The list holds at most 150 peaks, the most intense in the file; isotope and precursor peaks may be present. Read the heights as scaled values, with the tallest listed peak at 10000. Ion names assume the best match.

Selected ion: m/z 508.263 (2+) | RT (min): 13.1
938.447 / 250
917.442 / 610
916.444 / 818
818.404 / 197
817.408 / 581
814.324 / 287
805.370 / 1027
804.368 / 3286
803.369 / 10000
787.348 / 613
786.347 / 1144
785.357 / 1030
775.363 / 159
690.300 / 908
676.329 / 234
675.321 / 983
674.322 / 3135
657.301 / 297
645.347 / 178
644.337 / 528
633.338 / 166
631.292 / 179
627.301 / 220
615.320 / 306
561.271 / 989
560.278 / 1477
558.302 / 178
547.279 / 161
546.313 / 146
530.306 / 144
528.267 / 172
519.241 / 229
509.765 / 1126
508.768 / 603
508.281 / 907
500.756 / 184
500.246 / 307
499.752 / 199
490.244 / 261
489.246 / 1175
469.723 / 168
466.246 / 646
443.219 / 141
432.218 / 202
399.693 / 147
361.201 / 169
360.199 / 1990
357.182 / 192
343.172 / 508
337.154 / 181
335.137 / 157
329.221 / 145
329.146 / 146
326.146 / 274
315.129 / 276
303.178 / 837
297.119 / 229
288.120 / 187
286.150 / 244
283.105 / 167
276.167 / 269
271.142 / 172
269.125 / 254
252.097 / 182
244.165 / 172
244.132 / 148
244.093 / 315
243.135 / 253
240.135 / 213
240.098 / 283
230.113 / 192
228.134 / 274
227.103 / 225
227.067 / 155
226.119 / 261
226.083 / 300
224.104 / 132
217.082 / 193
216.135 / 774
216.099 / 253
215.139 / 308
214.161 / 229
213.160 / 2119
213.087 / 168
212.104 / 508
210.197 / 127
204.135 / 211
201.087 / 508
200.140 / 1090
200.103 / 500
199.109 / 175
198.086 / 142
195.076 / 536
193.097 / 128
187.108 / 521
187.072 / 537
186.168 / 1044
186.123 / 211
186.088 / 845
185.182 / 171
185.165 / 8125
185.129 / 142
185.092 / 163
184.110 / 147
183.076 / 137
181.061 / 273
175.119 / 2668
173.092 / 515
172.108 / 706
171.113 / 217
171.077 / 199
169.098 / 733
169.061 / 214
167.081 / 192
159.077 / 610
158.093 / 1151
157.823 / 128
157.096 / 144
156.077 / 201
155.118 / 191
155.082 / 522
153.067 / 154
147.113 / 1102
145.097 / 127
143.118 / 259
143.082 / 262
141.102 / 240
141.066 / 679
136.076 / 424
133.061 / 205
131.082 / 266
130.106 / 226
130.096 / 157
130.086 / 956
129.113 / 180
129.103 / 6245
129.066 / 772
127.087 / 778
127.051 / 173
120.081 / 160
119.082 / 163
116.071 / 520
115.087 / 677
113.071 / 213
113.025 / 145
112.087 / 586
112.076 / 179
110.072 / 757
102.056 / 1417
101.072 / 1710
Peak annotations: 175.12 (y1); 303.18 (y2); 360.20 (y3); 489.25 (y4); 560.28 (y5); 674.32 (y6); 803.37 (y7); 916.44 (y8); 213.16 (b2); 158.09 (y1-NH3); 286.15 (y2-NH3); 343.17 (y3-NH3); 657.30 (y6-NH3); 785.36 (y7-H2O); 185.17 (a2); 499.75 (prec-NH3++); 159.08 (int(EG-CO)); 169.06 (int(EG-H2O)); 173.09 (int(AE-CO)); 183.08 (int(AE-H2O)); 186.09 (int(NA)); 187.07 (int(EG)); 201.09 (int(AE)); 215.14 (int(IE-CO)); 216.10 (int(EN-CO)); 226.08 (int(EN-H2O)); 243.14 (int(IE)); 244.09 (int(EN)); 297.12 (int(ENA-H2O)); 315.13 (int(ENA)); 101.07 (Imm-Q); 102.06 (Imm-E); 112.09 (Imm-R-NH3); 129.11 (Imm-R); 214.16 (b2 13C); 361.20 (y3 13C); 675.32 (y6 13C); 676.33 (y6 13C2); 804.37 (y7 13C); 805.37 (y7 13C2); 917.44 (y8 13C)
Peptide matches: {"VIENAEGQR": "confident, 99%"}
Share of listed intensity explained: 54%; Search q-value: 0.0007; Protein match: Uncharacterized protein (D9Q98_008213, A0A9D4TG76); Location: 66-74; Observed mass: 1014.511 Da; Order taken from the database: none

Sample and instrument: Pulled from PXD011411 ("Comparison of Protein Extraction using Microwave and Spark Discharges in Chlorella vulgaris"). This sample is of Chlorella vulgaris origin. Digestion of the proteins employed trypsin. The fragmentation method was HCD, and the measurements were made on Q Exactive.